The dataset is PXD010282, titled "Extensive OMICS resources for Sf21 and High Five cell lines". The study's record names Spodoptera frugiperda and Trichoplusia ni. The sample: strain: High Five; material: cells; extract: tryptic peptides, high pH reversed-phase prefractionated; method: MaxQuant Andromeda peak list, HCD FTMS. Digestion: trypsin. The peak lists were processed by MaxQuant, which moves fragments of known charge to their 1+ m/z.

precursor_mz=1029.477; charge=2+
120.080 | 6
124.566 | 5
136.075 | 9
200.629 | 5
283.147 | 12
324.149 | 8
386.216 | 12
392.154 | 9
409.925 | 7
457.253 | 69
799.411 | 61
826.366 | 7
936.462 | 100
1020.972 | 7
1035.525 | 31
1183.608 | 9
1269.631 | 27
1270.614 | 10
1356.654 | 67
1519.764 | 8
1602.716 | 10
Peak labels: 386.216 (y3 +PNR); 457.253 (y4 +A); 799.411 (y8); 936.462 (y9 +H); 1035.525 (y10 +V); 1269.631 (y12 +SF); 1356.654 (y13 +S); 283.147 (a2); 1020.972 (prec-NH3(2+)); 392.154 (int YNN); 120.080 (imm. F); 136.075 (imm. Y)
Peptide: FYNNYSSFVHGGLDAPNR (prob. 0.90)
Formula: C93H128N26O28
Bond coverage: 7 of 17